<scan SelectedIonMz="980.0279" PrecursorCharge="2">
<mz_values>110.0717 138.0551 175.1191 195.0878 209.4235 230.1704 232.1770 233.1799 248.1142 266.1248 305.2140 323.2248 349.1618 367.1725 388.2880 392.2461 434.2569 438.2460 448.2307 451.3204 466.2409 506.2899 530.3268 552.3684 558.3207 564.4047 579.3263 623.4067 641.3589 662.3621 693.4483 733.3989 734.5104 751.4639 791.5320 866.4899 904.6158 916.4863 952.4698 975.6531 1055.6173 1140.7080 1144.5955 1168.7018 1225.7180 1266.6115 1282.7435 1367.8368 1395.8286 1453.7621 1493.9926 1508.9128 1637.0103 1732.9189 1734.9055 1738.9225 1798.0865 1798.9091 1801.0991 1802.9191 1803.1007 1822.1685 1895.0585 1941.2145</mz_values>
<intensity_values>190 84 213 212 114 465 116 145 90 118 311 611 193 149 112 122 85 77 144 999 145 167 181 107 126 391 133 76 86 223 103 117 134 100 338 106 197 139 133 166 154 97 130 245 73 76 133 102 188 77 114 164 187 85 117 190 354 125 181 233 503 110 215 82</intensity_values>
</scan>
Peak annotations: y1 (451.3204) | y2 (564.4047) | y3 (693.4483) | y9 (1453.7621) | b1 (392.2461) | b2 (506.2899) | b6 (952.4698) | b8 (1266.6115) | intact tag (305.2140)
Peptide matches:
- (tmtpro)-SNPYGEWQEIK(tmtpro) (0.99)
Monoisotopic mass: 1958.0395 Da | Precursor mass error: +0.9 ppm | Explained intensity: 20% | Protein's organism: Homo sapiens

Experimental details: The specimen is from Homo sapiens. The proteins underwent trypsin digestion. Mass spectrometer: Q Exactive HF-X. Processing: isotope clusters collapsed and converted to charge 1; other peaks left as measured.